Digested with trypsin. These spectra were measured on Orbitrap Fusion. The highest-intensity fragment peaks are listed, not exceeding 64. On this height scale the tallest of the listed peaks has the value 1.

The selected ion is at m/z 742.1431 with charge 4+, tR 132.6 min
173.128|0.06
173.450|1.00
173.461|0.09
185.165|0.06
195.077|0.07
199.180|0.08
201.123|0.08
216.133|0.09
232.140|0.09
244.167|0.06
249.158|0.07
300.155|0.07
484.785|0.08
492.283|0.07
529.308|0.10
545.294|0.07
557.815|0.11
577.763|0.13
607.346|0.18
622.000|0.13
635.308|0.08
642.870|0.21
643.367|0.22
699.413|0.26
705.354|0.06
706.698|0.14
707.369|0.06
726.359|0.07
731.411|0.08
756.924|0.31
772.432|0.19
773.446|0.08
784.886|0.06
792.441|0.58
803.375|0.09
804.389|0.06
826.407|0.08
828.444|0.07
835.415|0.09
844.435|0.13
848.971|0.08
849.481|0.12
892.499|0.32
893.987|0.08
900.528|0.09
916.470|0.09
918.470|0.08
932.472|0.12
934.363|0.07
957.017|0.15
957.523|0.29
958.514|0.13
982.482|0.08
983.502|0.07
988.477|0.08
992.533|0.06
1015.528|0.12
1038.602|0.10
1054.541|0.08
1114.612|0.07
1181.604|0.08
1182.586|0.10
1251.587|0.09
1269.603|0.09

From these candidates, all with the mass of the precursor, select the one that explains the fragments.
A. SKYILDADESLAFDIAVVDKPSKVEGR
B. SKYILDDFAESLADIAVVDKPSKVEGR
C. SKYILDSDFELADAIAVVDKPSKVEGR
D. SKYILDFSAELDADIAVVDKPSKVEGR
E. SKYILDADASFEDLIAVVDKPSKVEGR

Final answer: B, SKYILDDFAESLADIAVVDKPSKVEGR.

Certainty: very strong, 99%
Ion assignments:
173.128 → int(SL-CO)
201.123 → int(SL)
216.133 → b2
232.140 → y2
300.155 → int(LAD)
492.283 → b4
557.815 → y10^2
607.346 → y11^2
635.308 → b11^2
642.870 → y12^2
643.367 → y12^2 isotope
699.413 → y13^2
756.924 → y14^2
772.432 → y7
784.886 → b14^2
792.441 → y15^2
835.415 → b7
848.971 → y16^2
892.499 → y17^2
900.528 → y8
957.017 → y18^2
957.523 → y18^2 isotope
982.482 → b8
992.533 → y19^2
1114.612 → y10
1182.586 → b10
1251.587 → b11-H2O
1269.603 → b11